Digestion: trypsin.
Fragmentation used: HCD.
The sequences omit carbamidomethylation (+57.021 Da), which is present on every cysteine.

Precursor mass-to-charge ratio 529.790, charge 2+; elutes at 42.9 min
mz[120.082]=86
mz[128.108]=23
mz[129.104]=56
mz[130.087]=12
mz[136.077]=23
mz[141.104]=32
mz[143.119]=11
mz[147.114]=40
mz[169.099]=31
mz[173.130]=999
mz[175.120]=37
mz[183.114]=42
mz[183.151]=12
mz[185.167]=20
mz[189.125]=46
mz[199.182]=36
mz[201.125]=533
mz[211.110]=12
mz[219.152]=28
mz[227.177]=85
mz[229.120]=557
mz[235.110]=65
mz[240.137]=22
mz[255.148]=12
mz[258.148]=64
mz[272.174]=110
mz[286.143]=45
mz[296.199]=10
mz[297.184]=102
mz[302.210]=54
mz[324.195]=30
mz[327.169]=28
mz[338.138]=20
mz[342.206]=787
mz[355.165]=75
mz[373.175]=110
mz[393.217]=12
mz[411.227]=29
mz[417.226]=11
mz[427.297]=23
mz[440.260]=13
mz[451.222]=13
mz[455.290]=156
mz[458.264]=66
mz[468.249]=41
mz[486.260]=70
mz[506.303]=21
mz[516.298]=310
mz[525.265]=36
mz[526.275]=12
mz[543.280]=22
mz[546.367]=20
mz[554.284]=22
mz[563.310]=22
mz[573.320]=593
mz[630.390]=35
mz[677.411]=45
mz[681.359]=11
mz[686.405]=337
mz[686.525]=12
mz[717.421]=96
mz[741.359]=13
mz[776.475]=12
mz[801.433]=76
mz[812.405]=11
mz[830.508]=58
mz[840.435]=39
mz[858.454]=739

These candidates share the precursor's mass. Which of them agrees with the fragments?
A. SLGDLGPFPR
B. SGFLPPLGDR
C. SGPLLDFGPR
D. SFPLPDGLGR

A

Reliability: 99%
Peak labels:
175.120  y1
272.174  y2
516.298  y4
573.320  y5
686.405  y6
801.433  y7
858.454  y8
201.125  b2
258.148  b3
373.175  b4
486.260  b5
543.280  b6
255.148  y2-NH3
183.114  b2-H2O
240.137  b3-H2O
355.165  b4-H2O
468.249  b5-H2O
173.130  a2
458.264  a5
229.120  internal-DL
286.143  internal-LGD
120.082  imm F